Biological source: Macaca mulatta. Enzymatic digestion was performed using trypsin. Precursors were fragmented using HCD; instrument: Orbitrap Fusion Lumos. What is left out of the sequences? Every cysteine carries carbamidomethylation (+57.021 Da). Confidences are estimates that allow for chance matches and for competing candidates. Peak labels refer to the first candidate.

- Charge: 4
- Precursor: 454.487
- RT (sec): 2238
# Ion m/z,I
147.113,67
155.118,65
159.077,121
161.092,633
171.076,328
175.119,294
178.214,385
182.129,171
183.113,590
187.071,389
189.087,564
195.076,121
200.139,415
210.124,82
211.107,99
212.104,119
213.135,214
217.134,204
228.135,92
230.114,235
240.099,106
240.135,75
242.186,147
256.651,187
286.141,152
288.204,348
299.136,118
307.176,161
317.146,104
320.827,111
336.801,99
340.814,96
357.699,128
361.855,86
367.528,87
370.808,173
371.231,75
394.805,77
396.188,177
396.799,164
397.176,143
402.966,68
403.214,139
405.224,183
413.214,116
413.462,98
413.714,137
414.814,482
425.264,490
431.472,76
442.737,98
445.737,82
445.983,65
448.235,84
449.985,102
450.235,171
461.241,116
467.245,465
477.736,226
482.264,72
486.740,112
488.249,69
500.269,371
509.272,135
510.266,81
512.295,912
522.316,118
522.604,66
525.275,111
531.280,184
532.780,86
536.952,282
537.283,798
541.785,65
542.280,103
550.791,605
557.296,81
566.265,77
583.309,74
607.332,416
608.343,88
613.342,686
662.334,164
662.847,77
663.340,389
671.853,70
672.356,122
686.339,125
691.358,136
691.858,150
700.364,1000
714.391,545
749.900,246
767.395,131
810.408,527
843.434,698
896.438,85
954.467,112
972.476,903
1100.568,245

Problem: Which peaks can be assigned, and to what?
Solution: y(12)^2+ = 700.36 | y(4) = 512.30 | y(8) = 972.48 | y(7) = 843.43 | y(5) = 613.34 | a(2) = 161.09 | y(9)^2+ = 550.79 | b(2) = 189.09 | y(6) = 714.39 | y(3) = 425.26 | y(12)^3+ = 467.25 | y(10)^2+ = 607.33 | internal QV-CO = 200.14 | y(11)-NH3^2+ = 663.34 | internal GE = 187.07 | y(13)^3+ = 500.27 | y(2) = 288.20 | b(2)-H2O = 171.08 | y(1) = 175.12 | y(13)^2+ = 749.90 | y(9) = 1100.57 | internal TQ = 230.11 | y(8)-H2O^2+ = 477.74 | y(3)^2+ = 213.14 | y(4)^2+ = 256.65 | y(10)^3+ = 405.22 | p-NH3^4+ = 450.24 | y(5)^2+ = 307.18 | internal VGE = 286.14 | y(12)-H2O^2+ isotope = 691.86 | internal IK = 242.19 | y(12)-H2O^2+ = 691.36 | y(6)^2+ = 357.70 | internal GE-CO = 159.08 | internal TQ-H2O = 212.10 | b(3)-H2O = 299.14 | y(7)-H2O^2+ = 413.21 | y(8)^2+ = 486.74 | y(8)-H2O = 954.47 | b(3) = 317.15 | y(9)-NH3^2+ = 542.28 | p-H2O^4+ = 449.99 | internal QV = 228.14 | y(9)^3+ = 367.53 | y(11)^3+ = 448.24 | y(11)-H2O^2+ = 662.85 | internal EIK = 371.23 | y(11)^2+ = 671.85 | y(9)-H2O^2+ = 541.79

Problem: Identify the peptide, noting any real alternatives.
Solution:
#1 STQVGEIKEETTSHLR (confident)

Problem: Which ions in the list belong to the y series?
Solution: y1, y2, y3, y4, y5, y6, y7, y8, y9, y10, y11, y12 and y13.